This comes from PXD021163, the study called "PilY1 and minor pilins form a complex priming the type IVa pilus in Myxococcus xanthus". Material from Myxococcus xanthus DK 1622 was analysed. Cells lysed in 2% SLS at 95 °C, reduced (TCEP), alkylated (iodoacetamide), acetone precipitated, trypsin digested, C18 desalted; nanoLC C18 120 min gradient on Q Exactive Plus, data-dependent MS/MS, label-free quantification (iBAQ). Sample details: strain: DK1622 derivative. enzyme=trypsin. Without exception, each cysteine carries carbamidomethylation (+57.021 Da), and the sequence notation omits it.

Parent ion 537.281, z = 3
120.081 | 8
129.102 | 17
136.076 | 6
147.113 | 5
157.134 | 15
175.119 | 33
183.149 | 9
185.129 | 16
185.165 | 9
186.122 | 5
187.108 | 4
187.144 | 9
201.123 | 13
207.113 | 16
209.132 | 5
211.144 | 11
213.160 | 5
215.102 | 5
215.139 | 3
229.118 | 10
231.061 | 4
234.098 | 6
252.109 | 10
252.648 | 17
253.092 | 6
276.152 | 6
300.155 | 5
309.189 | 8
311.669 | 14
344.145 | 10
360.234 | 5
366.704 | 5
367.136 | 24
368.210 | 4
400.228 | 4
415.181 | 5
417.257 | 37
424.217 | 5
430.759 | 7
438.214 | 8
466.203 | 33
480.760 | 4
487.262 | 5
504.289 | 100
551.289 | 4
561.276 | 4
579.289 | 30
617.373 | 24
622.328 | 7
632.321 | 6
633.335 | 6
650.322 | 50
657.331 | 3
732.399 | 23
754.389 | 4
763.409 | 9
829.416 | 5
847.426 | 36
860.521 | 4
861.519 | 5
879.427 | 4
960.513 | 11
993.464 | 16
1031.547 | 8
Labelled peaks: int. IA-CO at 157.13 | y1 at 175.12 | int. IA at 185.13 | int. VI-CO at 185.17 | int. GK at 186.12 | int. DV-CO at 187.11 | int. LS at 201.12 | y4++ at 209.13 | int. VI at 213.16 | int. DV at 215.10 | int. LD at 229.12 | int. DD at 231.06 | b3-H2O at 234.10 | b3 at 252.11 | y5++ at 252.65 | int. HD at 253.09 | int. ALD at 300.16 | y6++ at 309.19 | int. LDD at 344.15 | y3 at 360.23 | y7++ at 366.70 | b4 at 367.14 | y4-NH3 at 400.23 | int. ALDD at 415.18 | y4 at 417.26 | y8++ at 424.22 | b5 at 466.20 | y9++ at 480.76 | y5-NH3 at 487.26 | y5 at 504.29 | b6-H2O at 561.28 | b6 at 579.29 | y6 at 617.37 | a7 at 622.33 | b7-H2O at 632.32 | b7 at 650.32 | y7 at 732.40 | b8 at 763.41 | y8-H2O at 829.42 | y8 at 847.43 | y9 at 960.51 | b10 at 993.46 | y10 at 1031.55
Interpretation: GGHDVIALDDLSGGKR
Confidence in the match: very high
Modified residues: none
Monoisotopic mass: 1608.8220 Da
Intensity explained: 81%
Backbone bonds with an ion: 12 of 15
From protein: UDP-glucose 4-epimerase (galE, Q1D6M2)
Taxon: Myxococcus xanthus
Precursor neutral mass: 1608.821 Da
Stretches of unproven order: G1-H3, G14-K15